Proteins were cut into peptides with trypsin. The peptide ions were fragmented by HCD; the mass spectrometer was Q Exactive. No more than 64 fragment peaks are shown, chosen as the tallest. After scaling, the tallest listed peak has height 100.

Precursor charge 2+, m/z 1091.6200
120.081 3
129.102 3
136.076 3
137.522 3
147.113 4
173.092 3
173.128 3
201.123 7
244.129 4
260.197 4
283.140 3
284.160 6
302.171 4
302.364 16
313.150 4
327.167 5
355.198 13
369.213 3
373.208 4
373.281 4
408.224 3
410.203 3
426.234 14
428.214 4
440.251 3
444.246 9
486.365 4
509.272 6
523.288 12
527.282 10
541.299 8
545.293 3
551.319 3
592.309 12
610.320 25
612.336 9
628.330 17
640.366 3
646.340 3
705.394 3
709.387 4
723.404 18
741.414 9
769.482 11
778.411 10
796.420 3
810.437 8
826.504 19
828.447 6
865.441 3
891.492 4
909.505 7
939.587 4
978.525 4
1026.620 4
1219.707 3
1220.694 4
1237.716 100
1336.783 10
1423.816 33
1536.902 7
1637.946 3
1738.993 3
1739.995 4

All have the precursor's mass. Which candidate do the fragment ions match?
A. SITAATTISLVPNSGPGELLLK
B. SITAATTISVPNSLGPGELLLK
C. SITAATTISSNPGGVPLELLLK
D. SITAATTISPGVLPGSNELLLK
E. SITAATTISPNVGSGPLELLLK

Option B, SITAATTISVPNSLGPGELLLK. The b and y ion matches total 17 for A, 20 for B, 15 for C, 15 for D and 16 for E.

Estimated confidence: very high, 99%
Fragment matches:
1237.72 y12
1423.82 y14
826.50 y8
628.33 b7-H2O
426.23 b5-H2O
355.20 b4-H2O
769.48 y7
527.28 b6-H2O
1336.78 y13
741.41 b8-H2O
444.25 b5
1536.90 y15
201.12 b2
828.45 b9-H2O
284.16 b3-H2O
244.13 internal-TAA
1026.62 y10
373.21 b4
147.11 y1
486.37 y4
260.20 y2
1740.00 y17 iso1
302.17 b3
373.28 y3
939.59 y9
1220.69 y12-NH3
1637.95 y16
545.29 b6
173.09 internal-TA
173.13 a2
646.34 b7
1738.99 y17
129.10 y1-H2O
1219.71 y12-H2O